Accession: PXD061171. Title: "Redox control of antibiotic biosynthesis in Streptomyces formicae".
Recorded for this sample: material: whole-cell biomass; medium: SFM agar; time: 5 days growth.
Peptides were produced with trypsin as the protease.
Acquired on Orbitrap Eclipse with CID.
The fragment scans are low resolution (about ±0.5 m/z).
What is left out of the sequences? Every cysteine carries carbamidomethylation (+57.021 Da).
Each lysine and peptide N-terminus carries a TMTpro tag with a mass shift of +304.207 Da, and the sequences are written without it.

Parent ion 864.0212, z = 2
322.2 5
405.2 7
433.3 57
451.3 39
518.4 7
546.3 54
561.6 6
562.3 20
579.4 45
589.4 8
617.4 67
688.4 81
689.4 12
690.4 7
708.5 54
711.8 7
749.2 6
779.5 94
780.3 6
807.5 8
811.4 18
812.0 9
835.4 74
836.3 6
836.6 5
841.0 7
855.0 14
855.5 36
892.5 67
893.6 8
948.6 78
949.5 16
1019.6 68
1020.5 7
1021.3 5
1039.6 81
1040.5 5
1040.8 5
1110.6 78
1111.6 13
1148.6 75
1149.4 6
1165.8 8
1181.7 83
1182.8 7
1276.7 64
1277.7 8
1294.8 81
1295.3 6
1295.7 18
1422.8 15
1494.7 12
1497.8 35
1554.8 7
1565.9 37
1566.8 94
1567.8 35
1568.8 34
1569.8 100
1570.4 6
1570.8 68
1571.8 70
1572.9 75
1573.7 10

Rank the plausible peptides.
QLAAFLAEQK
ID confidence: 99%

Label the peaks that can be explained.
a1 405.2 | b1 433.3 | y1 451.3 | a2 518.4 | b2 546.3 | y2-NH3 562.3 | y2 579.4 | a3 589.4 | b3 617.4 | b4 688.4 | b4 13C 689.4 | y3 708.5 | y4 779.5 | y4 13C 780.3 | a5 807.5 | b5 835.4 | b5 13C 836.3 | precursor-H2O²⁺ 855.0 | y5 892.5 | y5 13C 893.6 | b6 948.6 | b6 13C 949.5 | b7 1019.6 | b7 13C 1020.5 | y6 1039.6 | y6 13C 1040.5 | y7 1110.6 | y7 13C 1111.6 | b8 1148.6 | b8 13C 1149.4 | y8 1181.7 | y8 13C 1182.8 | b9 1276.7 | y9 1294.8

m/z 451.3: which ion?
It is y1 at m/z 451.3: the last residue (K), charge 1+.

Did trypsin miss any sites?
There are none.

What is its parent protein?
Electron transfer flavoprotein subunit beta (KY5_0897c, A0A291Q352), residues 250 to 259.

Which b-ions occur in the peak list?
b1, b2, b3, b4, b5, b6, b7, b8 and b9.